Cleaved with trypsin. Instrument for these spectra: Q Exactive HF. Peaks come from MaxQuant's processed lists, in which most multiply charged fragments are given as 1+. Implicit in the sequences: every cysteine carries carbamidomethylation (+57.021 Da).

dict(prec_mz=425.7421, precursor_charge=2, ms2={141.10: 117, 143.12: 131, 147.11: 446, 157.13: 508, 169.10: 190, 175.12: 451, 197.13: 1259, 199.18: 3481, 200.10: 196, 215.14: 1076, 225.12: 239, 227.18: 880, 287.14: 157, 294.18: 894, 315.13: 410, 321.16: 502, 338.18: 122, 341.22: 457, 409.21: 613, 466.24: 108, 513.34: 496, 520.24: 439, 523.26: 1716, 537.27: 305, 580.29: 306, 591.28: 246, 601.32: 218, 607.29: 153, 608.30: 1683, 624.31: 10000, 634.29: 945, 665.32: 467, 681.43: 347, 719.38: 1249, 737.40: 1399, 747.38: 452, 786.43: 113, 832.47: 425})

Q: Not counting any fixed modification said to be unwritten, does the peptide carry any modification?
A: The answer is no.

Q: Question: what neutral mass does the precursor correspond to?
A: 849.470 Da = 2 × (m/z − 1.00728).

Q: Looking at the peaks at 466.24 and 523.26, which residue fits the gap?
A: Here the gap is 57.02, a match for glycine (G) with its residue mass of 57.02.

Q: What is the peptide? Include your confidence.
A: LLTGQYR
Match probability: 99%

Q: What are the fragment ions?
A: y(1) 175.12, int. LT-H2O 197.13, a(2) 199.18, int. LT 215.14, b(2) 227.18, int. TGQ 287.14, y(2)-NH3 321.16, y(2) 338.18, y(3) 466.24, y(4) 523.26, y(5)-NH3 607.29, y(5) 624.31, y(6)-H2O 719.38, y(6) 737.40

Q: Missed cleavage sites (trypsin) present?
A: The peptide contains none.

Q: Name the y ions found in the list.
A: y1, y2, y3, y4, y5 and y6.

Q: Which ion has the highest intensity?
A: m/z 624.31 is labelled y(5), which refers to the last 5 residues (TGQYR), charge 1+.

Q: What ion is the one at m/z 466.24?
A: The signal at m/z 466.24 is annotated y(3): the last 3 residues (QYR), charge 1+.